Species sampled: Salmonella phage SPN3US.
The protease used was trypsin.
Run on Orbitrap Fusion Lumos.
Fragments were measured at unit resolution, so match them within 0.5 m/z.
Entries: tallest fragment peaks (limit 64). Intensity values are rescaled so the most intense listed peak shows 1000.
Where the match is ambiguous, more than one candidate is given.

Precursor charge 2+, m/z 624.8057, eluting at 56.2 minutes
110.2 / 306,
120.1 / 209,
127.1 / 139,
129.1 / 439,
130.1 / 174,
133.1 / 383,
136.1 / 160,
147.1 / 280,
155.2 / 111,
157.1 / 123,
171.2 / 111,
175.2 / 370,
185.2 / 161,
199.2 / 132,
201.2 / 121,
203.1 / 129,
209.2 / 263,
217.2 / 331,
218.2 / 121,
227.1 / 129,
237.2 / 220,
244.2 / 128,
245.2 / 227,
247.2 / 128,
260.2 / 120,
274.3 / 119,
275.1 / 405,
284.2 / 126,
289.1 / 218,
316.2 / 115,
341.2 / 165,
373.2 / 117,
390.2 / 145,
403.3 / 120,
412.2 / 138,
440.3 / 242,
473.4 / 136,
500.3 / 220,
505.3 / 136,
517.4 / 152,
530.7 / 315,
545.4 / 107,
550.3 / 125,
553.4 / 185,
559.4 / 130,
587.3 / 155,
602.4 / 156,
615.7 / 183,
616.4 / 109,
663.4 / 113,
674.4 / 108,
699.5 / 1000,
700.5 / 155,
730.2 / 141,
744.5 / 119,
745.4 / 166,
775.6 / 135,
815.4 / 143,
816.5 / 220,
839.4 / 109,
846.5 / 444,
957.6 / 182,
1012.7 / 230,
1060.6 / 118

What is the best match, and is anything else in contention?
GGC(cam)QFPENVLK
ID confidence: 99%
Other possibilities: -

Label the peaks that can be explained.
147.1 [y1] | 260.2 [y2] | 473.4 [y4] | 602.4 [y5] | 699.5 [y6] | 846.5 [y7] | 275.1 [b3] | 403.3 [b4] | 550.3 [b5] | 129.1 [y1-H2O] | 957.6 [y8-NH3] | 247.2 [a3] | 341.2 [y3-H2O or y6-H2O++] | 615.7 [precursor-H2O++] | 120.1 [immonium F] | 700.5 [y6 M+1]